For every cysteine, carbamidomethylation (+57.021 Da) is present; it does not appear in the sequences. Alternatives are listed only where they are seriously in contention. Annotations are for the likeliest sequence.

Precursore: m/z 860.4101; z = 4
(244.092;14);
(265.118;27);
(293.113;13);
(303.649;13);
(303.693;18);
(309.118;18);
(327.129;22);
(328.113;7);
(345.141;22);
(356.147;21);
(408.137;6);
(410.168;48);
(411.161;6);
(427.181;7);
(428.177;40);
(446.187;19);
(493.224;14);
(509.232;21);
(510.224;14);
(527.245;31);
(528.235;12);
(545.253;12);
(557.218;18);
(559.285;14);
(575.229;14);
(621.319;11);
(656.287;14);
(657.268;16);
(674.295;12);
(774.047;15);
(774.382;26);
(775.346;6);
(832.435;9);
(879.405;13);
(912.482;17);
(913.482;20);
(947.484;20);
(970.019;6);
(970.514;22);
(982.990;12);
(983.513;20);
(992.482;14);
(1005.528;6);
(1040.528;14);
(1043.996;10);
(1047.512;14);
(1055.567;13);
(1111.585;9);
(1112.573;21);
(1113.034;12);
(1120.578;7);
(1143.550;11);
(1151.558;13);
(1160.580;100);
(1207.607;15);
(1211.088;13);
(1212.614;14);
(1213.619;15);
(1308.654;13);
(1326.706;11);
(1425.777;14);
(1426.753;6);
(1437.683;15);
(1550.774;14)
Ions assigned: y(5) (493.224), y(6) +K (621.319), y(8) +EE (879.405), y(9) +I (992.482), y(10) +K (1120.578), y(11) +S (1207.607), y(12) +T (1308.654), y(13) +E (1437.683), y(14) +I (1550.774), y(15)++ +I (832.435), y(17)++ +TE (947.484), y(18)++ +A (982.990), y(19)++ +E (1047.512), y(21)++ +PE (1160.580), y(21)+++ (774.047), y(22)++ +T (1211.088), b(3) +ESQ (345.141), b(4) +T (446.187), b(5) +V (545.253), b(6) +E (674.295), b(7) +T (775.346), y(21)-H2O++ (1151.558), b(3)-H2O (327.129), b(3)-NH3 (328.113), b(4)-H2O (428.177), b(5)-H2O (527.245), b(5)-NH3 (528.235), b(6)-H2O (656.287), b(6)-NH3 (657.268), DQ internal (244.092), PEEA internal (427.181), y(21)+++ M+1 (774.382)
Best match: ESQTVETDQTPEEATEIIETSKIEEKGSDSK - 99%
Molecular formula: C141H232N36O63
Theoretical neutral mass: 3437.6057 Da
Precursor error: +1.6 ppm
Intensity explained: 54%
Backbone bonds with an ion: 20 of 30
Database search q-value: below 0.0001
Observed mass: 3437.611 Da

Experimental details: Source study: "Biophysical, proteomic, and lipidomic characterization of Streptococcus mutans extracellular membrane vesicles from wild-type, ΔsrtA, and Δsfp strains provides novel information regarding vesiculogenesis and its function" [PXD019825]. The analysed material came from Streptococcus mutans serotype C. Conditions of this sample: material: cytoplasmic membrane; medium: Terleckyj defined medium; genotype: wild type. Enzymatic digestion was performed using trypsin. MS/MS acquired on Q Exactive HF.